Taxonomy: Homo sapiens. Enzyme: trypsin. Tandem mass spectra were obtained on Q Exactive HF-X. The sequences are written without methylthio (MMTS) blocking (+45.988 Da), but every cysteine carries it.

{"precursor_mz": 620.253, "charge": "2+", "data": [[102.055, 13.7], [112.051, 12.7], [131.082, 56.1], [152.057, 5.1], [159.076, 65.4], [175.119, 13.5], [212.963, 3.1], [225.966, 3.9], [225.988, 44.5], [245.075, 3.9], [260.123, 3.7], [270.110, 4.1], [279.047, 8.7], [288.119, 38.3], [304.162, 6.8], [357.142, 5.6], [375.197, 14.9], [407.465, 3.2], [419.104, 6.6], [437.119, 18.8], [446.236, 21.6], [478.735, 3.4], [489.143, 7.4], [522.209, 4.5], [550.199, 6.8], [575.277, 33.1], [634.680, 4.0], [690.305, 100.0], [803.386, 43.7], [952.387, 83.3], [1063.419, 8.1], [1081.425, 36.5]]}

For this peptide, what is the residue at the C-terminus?
The residue is arginine (R).

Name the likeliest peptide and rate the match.
SAECIDEAAER (confident, 99%)

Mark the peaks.
imm(E) 102.055
a2 131.082
b2 159.076
y1 175.119
internal DE 245.075
a3 260.123
b3-H2O 270.110
internal EC 279.047
b3 288.119
y2 304.162
y3 375.197
b4-H2O 419.104
b4 437.119
y4 446.236
b5 550.199
y5 575.277
y6 690.305
y7 803.386
y8 952.387
y9-H2O 1063.419
y9 1081.425

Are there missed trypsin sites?
None.

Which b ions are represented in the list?
b2, b3, b4 and b5.

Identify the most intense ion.
Peak m/z 690.305 -> y6: the last 6 residues (DEAAER), charge 1+.

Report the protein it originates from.
Xaa-Arg dipeptidase (PM20D2, Q8IYS1), residues 27 to 37.